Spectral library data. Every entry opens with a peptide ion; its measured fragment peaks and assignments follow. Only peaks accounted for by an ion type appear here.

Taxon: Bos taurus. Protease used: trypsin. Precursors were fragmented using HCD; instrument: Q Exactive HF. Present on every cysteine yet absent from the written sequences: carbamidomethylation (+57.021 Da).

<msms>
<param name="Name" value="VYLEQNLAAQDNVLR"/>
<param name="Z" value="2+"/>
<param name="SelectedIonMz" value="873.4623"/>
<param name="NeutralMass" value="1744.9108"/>
<mz_values>136.076 175.119 235.144 263.139 744.399 815.436 886.471 999.557 1113.594 1241.652 1370.701</mz_values>
<intensity_values>26.7 70.4 56.3 66.4 30.6 65.1 100.0 36.0 47.6 49.3 37.9</intensity_values>
<ion>"imm. Y" "y1" "a2" "b2" "y6" "y7" "y8" "y9" "y10" "y11" "y12"</ion>
</msms>
Match confidence: 0.99

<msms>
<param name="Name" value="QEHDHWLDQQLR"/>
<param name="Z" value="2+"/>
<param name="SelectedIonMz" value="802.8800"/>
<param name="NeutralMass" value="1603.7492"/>
<mz_values>110.072 175.119 493.172 544.325 674.339 772.435 793.876 794.366 958.506 1095.565</mz_values>
<intensity_values>28.9 61.9 18.0 27.1 23.7 26.9 60.0 100.0 42.4 36.5</intensity_values>
<ion>"imm. H" "y1" "b4-NH3" "y4" "y10 2+" "y6" "p-H2O 2+" "p-NH3 2+" "y7" "y8"</ion>
</msms>
Match confidence: 0.99

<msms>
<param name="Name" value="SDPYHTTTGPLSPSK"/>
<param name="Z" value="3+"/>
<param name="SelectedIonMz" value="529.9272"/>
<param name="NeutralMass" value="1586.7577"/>
<mz_values>110.072 129.102 147.114 175.072 203.066 234.146 314.688 331.199 398.183 418.230 563.298 628.367 685.388 693.360 786.442 988.525</mz_values>
<intensity_values>79.5 36.8 45.7 91.3 71.0 23.1 30.4 100.0 27.1 59.2 25.3 40.7 35.4 21.7 25.9 38.6</intensity_values>
<ion>"imm. H" "y1-H2O" "y1" "a2" "b2" "y2" "y6 2+" "y3" "int(PYH)" "y4" "y11 2+" "y6" "y7" "y13 2+" "y8" "y10"</ion>
</msms>
Match confidence: 0.99